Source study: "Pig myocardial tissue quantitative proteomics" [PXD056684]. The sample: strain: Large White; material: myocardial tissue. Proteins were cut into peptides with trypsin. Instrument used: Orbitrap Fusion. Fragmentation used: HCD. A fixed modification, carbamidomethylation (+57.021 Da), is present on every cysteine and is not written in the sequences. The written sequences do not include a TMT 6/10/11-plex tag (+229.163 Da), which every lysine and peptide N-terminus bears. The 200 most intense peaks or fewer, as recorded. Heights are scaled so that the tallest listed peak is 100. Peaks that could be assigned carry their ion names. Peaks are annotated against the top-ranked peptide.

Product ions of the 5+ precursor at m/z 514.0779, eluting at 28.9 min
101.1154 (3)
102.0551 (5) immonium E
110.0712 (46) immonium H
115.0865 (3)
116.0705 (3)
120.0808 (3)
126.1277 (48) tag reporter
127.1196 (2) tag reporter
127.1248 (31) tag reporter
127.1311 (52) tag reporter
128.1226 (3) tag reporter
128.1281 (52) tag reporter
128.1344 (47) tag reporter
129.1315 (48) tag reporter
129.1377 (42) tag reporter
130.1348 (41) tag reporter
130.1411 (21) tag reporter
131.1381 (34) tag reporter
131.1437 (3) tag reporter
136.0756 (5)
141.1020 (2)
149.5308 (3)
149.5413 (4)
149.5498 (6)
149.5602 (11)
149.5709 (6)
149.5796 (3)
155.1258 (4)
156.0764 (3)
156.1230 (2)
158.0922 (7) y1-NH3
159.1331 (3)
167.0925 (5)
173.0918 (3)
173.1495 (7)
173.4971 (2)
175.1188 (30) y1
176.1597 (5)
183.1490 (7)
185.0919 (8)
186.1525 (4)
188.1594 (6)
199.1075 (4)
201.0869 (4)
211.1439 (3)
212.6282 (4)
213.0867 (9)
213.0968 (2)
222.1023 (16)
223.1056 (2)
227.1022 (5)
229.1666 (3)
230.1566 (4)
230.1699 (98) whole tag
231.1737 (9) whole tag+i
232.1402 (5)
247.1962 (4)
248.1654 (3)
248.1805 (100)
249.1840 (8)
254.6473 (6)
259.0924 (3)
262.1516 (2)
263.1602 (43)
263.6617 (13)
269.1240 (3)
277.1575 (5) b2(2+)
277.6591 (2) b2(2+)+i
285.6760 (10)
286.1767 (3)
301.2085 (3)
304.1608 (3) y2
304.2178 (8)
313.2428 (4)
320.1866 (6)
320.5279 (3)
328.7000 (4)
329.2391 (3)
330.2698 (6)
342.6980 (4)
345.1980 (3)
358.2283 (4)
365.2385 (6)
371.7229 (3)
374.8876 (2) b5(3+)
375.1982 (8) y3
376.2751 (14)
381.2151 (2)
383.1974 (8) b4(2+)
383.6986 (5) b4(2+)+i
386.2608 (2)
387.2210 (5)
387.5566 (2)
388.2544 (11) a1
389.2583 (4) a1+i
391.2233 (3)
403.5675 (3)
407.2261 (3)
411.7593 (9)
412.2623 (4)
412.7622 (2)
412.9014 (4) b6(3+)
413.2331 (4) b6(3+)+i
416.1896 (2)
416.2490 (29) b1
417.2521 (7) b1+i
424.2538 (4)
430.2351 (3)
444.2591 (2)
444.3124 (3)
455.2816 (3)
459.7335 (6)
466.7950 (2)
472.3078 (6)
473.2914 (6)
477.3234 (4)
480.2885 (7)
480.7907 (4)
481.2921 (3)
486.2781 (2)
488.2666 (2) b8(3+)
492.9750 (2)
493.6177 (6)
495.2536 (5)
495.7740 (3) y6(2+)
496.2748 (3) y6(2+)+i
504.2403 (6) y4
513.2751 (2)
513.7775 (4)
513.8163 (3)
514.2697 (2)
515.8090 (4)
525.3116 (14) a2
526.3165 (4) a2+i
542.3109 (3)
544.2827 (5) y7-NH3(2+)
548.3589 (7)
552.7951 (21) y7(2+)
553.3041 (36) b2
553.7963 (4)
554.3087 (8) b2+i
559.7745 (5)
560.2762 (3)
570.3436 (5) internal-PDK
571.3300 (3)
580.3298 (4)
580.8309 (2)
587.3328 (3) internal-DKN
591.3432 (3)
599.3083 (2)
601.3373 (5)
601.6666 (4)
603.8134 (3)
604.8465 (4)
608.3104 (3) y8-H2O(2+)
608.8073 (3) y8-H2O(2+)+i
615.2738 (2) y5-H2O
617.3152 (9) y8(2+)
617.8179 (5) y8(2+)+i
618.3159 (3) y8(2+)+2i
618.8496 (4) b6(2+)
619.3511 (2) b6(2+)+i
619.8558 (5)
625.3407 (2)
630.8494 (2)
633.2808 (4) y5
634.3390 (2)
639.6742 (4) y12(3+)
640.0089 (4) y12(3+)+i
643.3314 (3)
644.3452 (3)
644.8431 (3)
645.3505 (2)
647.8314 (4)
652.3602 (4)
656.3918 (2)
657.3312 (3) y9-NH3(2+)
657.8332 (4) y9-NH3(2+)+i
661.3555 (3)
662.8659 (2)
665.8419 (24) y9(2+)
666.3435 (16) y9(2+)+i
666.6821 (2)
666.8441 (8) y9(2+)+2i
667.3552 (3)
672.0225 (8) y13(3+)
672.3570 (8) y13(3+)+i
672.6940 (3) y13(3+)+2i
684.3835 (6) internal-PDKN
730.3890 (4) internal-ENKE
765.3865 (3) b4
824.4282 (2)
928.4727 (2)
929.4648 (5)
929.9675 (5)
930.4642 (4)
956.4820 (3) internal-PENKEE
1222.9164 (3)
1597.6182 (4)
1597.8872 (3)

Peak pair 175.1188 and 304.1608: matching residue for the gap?
The residue mass of glutamate (E) is 129.0426, which matches the gap of 129.0420.

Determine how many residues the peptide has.
Peptide length = 15 residues.

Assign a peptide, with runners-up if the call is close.
WHPDKNPENKEEAER
Match confidence: firm, 99%

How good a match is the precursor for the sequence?
The error is -0.5 ppm relative to the theoretical m/z of 514.0782.

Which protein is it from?
DnaJ heat shock protein family (Hsp40) member B6 (DNAJB6, A0A8D1DIE3), residues 30 to 44 (other genes whose proteins hold it: 11).

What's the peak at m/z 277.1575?
The signal at m/z 277.1575 corresponds to b2(2+), namely the first 2 residues (WH), charge 2+.